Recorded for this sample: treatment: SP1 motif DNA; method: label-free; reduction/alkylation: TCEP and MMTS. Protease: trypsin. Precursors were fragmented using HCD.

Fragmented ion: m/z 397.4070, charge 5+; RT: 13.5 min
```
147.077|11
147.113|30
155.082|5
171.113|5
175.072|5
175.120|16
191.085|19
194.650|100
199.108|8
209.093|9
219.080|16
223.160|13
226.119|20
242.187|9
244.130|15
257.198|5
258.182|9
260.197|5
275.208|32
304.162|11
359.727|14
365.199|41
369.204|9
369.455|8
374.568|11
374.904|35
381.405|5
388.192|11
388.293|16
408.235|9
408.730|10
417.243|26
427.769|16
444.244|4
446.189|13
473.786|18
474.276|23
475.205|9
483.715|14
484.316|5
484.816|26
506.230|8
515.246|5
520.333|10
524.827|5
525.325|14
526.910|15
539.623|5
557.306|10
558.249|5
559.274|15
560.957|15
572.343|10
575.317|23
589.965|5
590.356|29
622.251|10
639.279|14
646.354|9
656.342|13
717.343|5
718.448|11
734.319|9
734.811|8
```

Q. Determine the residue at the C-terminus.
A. Lysine [K].

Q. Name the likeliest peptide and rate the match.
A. KSSGM(ox)DKESALDKSDLKK
How sure: 99%
Other possibilities: none

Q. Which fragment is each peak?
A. 147.077 (internal-SS-CO), 147.113 (y1), 175.072 (internal-SS), 194.650 (y3(2+)), 199.108 (b2-NH3), 242.187 (internal-LK), 244.130 (internal-DK), 257.198 (y2-H2O), 258.182 (y2-NH3), 275.208 (y2), 359.727 (y6(2+)), 388.293 (y3), 408.235 (y7-H2O(2+)), 408.730 (y7-NH3(2+)), 417.243 (y7(2+)), 444.244 (internal-LDKS), 446.189 (internal-DKSD), 473.786 (y8(2+)), 475.205 (b9-NH3(2+)), 483.715 (b9(2+)), 560.957 (y15(3+)), 572.343 (y5-H2O), 589.965 (y16(3+)), 590.356 (y5), 622.251 (b6), 718.448 (y6)

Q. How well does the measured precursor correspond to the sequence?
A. The calculated m/z is 397.4071, so the error is -0.2 ppm.

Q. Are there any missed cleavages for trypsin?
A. 4 (after K1, K7, K13 and K17).